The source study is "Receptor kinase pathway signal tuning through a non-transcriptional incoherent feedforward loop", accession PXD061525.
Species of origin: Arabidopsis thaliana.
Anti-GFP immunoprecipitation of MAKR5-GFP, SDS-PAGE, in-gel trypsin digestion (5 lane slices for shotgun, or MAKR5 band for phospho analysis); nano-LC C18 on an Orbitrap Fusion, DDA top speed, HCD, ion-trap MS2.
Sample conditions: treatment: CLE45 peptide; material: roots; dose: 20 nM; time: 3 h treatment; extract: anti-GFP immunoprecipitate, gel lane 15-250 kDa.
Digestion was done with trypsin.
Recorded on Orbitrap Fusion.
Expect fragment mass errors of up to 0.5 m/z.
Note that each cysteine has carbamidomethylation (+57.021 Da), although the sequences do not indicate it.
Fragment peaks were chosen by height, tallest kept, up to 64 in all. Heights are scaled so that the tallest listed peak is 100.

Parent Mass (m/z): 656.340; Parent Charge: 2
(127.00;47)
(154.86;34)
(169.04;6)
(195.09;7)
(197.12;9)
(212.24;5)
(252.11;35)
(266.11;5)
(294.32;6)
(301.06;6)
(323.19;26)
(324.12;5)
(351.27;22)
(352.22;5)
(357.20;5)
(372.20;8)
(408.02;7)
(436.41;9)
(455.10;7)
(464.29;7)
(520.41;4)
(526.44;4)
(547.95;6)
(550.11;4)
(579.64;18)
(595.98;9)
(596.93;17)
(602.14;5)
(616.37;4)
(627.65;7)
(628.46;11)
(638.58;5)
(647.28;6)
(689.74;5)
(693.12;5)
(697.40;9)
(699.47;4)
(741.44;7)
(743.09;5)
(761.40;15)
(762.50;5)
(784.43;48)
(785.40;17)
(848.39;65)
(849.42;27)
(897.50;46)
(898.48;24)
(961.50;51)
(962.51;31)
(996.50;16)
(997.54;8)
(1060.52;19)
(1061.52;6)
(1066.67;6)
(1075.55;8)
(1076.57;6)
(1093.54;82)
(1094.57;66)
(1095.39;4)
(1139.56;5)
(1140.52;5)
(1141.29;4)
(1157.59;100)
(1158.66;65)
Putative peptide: GPPVISNQM(+15.99)AGPK [high, 99%]
Formula: C56H94N16O18S | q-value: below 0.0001 | Residues the ladder does not order: G1-P2, N7-M9, G11-K13
Marked peaks:
(127.00;47) a2
(154.86;34) ?
(169.04;6) ?
(195.09;7) ?
(197.12;9) ?
(212.24;5) ?
(252.11;35) b3
(266.11;5) ?
(294.32;6) ?
(301.06;6) y3
(323.19;26) a4
(324.12;5) ?
(351.27;22) b4
(352.22;5) b4 13C
(357.20;5) ?
(372.20;8) y4
(408.02;7) ?
(436.41;9) a5
(455.10;7) ?
(464.29;7) b5
(520.41;4) ?
(526.44;4) ?
(547.95;6) ?
(550.11;4) ?
(579.64;18) y11^2
(595.98;9) ?
(596.93;17) ?
(602.14;5) ?
(616.37;4) ?
(627.65;7) ?
(628.46;11) ?
(638.58;5) ?
(647.28;6) ?
(689.74;5) ?
(693.12;5) ?
(697.40;9) ?
(699.47;4) ?
(741.44;7) ?
(743.09;5) ?
(761.40;15) y7
(762.50;5) y7 13C
(784.43;48) ?
(785.40;17) ?
(848.39;65) y8
(849.42;27) y8 13C
(897.50;46) ?
(898.48;24) ?
(961.50;51) y9
(962.51;31) y9 13C
(996.50;16) ?
(997.54;8) ?
(1060.52;19) y10
(1061.52;6) y10 13C
(1066.67;6) ?
(1075.55;8) ?
(1076.57;6) ?
(1093.54;82) ?
(1094.57;66) ?
(1095.39;4) ?
(1139.56;5) y11-18
(1140.52;5) y11-17
(1141.29;4) ?
(1157.59;100) y11
(1158.66;65) y11 13C